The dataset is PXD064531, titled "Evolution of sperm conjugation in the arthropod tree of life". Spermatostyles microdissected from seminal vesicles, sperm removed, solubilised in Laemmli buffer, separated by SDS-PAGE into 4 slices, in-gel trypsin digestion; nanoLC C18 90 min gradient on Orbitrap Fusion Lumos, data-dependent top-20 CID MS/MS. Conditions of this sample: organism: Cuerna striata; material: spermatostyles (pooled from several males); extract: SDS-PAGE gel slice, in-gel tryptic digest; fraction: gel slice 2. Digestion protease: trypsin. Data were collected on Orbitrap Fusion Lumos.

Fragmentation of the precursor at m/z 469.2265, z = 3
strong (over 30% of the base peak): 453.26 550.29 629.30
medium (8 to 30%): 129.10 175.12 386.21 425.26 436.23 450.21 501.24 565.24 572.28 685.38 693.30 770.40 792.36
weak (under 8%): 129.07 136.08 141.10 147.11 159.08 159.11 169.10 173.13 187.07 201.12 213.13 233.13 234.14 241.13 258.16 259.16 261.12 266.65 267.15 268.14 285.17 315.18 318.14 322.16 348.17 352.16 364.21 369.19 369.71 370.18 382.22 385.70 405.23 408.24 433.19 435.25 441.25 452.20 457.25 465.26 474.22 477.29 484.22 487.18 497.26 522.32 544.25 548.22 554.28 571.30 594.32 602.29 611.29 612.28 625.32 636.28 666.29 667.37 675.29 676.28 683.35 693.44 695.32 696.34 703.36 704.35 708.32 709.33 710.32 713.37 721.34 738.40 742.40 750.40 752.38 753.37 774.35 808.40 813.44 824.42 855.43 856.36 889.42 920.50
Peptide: QRPAPYGADQM[Oxidation]R (confidence 99%)
Protein match: Uncharacterized protein (g.33526, A0A1B6EZ02)
Position in protein: 56-67
Measured neutral mass: 1404.658 Da
Order not fixed by the main ion series: Q1-R2
Identified fragments: 129.07 is internal GA, 136.08 is immonium Y, 141.10 is internal PA-CO, 159.08 is internal AD-CO, 169.10 is internal PA, 175.12 is y1+, 187.07 is internal AD, 233.13 is internal PY-CO, 258.16 is y2-CH4SO+, 261.12 is internal PY, 266.65 is b5-H2O++, 268.14 is b2-NH3+, 285.17 is b2+, 318.14 is internal PYG, 322.16 is y2+, 364.21 is b3-H2O+, 382.22 is b3+, 385.70 is b7++, 386.21 is y3-CH4SO+, 425.26 is a4+, 433.19 is y3-NH3+, 435.25 is b4-H2O+, 436.23 is b4-NH3+, 450.21 is y3+, 453.26 is b4+, 501.24 is y4-CH4SO+, 548.22 is y4-NH3+, 565.24 is y4+, 572.28 is y5-CH4SO+, 629.30 is y6-CH4SO+, 636.28 is y5+, 675.29 is y6-H2O+, 685.38 is a6+, 693.30 is y6+, 696.34 is b6-NH3+, 713.37 is b6+, 742.40 is a7+, 752.38 is b7-H2O+, 753.37 is b7-NH3+, 770.40 is b7+, 792.36 is y7-CH4SO+, 856.36 is y7+, 889.42 is y8-CH4SO+